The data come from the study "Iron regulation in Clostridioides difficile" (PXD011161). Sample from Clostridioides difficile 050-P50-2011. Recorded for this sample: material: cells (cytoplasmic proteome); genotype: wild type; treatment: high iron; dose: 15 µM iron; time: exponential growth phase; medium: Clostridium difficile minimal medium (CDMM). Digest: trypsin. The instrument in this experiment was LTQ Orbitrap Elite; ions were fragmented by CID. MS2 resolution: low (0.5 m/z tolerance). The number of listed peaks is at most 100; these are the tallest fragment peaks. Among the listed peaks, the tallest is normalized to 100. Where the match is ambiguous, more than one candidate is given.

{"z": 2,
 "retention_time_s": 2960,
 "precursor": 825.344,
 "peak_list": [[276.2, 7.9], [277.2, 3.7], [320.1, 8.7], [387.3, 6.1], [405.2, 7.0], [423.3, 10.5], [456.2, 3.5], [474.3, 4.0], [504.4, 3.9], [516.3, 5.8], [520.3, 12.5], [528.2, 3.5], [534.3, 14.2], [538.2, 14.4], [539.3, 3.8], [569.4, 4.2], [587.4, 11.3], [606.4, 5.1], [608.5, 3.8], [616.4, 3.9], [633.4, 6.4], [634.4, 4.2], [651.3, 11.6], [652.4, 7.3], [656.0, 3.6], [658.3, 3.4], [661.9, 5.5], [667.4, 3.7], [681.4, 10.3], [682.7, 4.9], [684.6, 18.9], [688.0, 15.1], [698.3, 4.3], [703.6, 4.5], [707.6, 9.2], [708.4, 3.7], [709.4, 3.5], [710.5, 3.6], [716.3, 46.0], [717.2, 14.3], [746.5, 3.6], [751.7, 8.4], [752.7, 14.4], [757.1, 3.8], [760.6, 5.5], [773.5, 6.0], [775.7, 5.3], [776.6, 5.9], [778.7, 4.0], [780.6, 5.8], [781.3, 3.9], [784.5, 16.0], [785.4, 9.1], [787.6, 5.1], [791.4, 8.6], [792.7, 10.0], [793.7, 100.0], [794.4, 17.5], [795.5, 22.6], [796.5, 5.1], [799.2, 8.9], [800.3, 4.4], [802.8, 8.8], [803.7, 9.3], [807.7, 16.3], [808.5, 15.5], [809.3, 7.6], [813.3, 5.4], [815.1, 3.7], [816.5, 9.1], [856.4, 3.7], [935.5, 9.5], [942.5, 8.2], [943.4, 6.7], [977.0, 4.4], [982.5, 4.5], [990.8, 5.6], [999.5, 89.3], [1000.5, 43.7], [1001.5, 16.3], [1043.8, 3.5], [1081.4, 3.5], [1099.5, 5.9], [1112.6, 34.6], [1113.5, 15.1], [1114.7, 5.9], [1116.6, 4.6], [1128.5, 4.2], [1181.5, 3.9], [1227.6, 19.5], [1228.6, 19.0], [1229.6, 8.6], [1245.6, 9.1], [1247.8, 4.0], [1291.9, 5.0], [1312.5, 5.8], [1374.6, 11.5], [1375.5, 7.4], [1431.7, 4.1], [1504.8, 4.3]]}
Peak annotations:
ion	m/z
y8+	999.5
y12++	716.3
y8+ isotope	1000.5
y9+	1112.6
y6+	795.5
y10+	1227.6
y10+ isotope	1228.6
y11++	688.0
y9+ isotope	1113.5
b5+	538.2
y4+	534.3
b5-H2O+	520.3
b6+	651.3
y11+ or b12+	1374.6
b4+	423.3
y5+	681.4
y12-H2O++	707.6
b11+	1245.6
precursor-H2O++	816.5
y7+	942.5
b6-H2O+	633.4
y3-H2O+	387.3
b10-NH3+	1099.5
y4-H2O+	516.3
y6+ isotope	796.5
b10+	1116.6
y8-NH3+	982.5
y12+	1431.7
b5+ isotope	539.3
Plausible peptides:
* FAGM[Oxidation]DLGM[Oxidation]NFEEEK - 99%
Explained intensity: 45% | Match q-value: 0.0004 | Measured neutral mass: 1648.673 Da